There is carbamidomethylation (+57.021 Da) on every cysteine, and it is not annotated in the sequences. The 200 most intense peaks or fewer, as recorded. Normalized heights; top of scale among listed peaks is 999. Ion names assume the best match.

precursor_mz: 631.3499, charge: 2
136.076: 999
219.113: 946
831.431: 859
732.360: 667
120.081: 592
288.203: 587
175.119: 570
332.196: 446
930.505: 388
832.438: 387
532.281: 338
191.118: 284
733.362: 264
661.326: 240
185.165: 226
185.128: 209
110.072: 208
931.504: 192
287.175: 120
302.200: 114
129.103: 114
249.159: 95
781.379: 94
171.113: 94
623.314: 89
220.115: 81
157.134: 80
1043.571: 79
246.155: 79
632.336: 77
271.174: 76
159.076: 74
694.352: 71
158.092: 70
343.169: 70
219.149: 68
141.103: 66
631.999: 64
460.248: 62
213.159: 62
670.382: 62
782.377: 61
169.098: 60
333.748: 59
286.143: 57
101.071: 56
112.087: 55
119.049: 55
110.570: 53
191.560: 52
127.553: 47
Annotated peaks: 175.119 y1 | 246.155 y2 | 532.281 y5 | 661.326 y6 | 732.360 y7 | 831.431 y8 | 930.505 y9 | 1043.571 y10 | 219.113 b2 | 332.196 b3 | 158.092 y1-NH3 | 191.118 a2 | 157.134 int AL-CO | 171.113 int VA | 185.128 int AL | 185.165 int LV-CO | 213.159 int LV | 112.087 immonium R-NH3 | 120.081 immonium F | 220.115 b2+i | 733.362 y7+i | 832.438 y8+i | 931.504 y9+i
Proposed peptide: FALVVAEANTAR (firm, 99%)
Elemental formula: C56H92N16O17 | Mass error: +2.1 ppm | Intensity explained: 67% | Bond coverage: 8 of 11 | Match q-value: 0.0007 | From protein: hydroxymethylglutaryl-CoA lyase (HCL1, B7G2V2) | Protein positions: 138-149 | Residues whose order the peaks leave open: F1-A2, A8-T10

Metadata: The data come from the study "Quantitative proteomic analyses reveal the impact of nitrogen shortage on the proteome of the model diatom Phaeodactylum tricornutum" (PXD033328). In terms of species, the sample is from Phaeodactylum tricornutum. The sample: strain: Pt1 CCMP2561; material: cells; time: 7 days. Digestion was done with trypsin. MS instrument: Q Exactive HF | fragmentation: HCD.